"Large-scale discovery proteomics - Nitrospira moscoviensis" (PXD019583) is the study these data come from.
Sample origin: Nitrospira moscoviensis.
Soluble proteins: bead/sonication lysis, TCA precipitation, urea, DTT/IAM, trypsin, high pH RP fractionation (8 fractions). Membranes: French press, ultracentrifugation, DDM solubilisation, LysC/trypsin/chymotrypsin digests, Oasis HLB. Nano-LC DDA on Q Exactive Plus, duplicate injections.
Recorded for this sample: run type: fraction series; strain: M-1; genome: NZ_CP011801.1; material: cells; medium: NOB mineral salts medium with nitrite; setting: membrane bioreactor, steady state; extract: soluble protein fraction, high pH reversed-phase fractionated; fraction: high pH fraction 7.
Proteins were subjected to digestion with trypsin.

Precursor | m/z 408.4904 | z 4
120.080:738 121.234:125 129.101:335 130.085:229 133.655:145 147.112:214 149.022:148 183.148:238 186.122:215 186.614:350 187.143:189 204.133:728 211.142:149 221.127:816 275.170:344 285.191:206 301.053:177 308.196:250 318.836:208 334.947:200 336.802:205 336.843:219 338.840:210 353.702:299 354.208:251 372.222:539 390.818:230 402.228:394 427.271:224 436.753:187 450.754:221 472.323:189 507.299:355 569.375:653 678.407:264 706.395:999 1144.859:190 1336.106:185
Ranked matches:
#1 LRDIAHPPLFVPAGK 99%
Mods: none; Explained intensity: 56%; Bond coverage: 8 of 14; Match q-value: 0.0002; From protein: HlyC/CorC family transporter (NITMOv2_2300, A0A0K2GCM9); Residues: 265-279; Neutral mass: 1629.932 Da; Residues the ladder does not order: L1-H6, F10-V11
Interpreted peaks: 120.080 (imm(F)), 129.101 (y1-H2O), 130.085 (y1-NH3), 147.112 (y1), 183.148 (internal PL-CO), 186.122 (y2-H2O), 186.614 (y4++), 204.133 (y2), 211.142 (internal PL), 275.170 (y3), 308.196 (internal PPL), 353.702 (b6++), 372.222 (y4), 402.228 (b7++), 450.754 (b8++), 507.299 (b9++), 706.395 (b6)